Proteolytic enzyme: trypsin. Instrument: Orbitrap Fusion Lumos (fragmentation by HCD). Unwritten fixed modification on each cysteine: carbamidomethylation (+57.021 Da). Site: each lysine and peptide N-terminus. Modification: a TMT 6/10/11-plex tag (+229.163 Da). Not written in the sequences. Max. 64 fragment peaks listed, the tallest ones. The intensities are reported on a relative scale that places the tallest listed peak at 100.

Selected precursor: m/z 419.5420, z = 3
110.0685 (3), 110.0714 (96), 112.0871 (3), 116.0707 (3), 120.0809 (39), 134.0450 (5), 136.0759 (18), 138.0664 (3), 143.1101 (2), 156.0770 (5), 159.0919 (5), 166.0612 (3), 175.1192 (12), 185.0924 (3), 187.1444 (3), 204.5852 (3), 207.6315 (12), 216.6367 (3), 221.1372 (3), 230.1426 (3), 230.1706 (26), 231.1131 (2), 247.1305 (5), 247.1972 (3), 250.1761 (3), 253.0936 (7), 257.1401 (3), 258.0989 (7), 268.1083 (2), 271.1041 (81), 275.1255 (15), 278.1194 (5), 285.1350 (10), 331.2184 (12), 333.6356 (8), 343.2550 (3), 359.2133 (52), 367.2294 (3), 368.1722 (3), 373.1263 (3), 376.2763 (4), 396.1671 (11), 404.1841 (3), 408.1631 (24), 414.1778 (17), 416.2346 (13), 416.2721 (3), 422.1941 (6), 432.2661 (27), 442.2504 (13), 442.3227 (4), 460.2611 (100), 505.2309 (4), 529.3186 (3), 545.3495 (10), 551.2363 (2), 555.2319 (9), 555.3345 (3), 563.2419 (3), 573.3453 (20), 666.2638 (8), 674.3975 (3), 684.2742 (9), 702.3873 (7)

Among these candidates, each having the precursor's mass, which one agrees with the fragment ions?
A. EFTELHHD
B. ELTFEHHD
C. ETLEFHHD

Answer: C (ETLEFHHD). Compare the matched b and y ions: 5 for A, 7 for B and 11 for C.

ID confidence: confident, 99%
Marked peaks:
| m/z | ion |
|---|---|
| 460.2611 | b2 |
| 110.0714 | H immonium |
| 271.1041 | y2 |
| 359.2133 | b1 |
| 120.0809 | F immonium |
| 432.2661 | a2 |
| 230.1706 | tag ion |
| 408.1631 | y3 |
| 573.3453 | b3 |
| 414.1778 | internal EFH |
| 275.1255 | internal HH |
| 442.2504 | b2-18 |
| 331.2184 | a1 |
| 396.1671 | internal EFH-18 |
| 285.1350 | internal FH |
| 545.3495 | a3 |
| 684.2742 | y5 |
| 555.2319 | y4 |
| 666.2638 | y5-18 |
| 333.6356 | y5-18^2+ |
| 702.3873 | b4 |
| 253.0936 | y2-18 |
| 422.1941 | internal FHH |
| 278.1194 | y4^2+ |
| 247.1305 | internal HH-28 |
| 134.0450 | y1 |
| 555.3345 | b3-18 |
| 257.1401 | internal FH-28 |
| 204.5852 | y3^2+ |
| 674.3975 | a4 |
| 551.2363 | internal EFHH |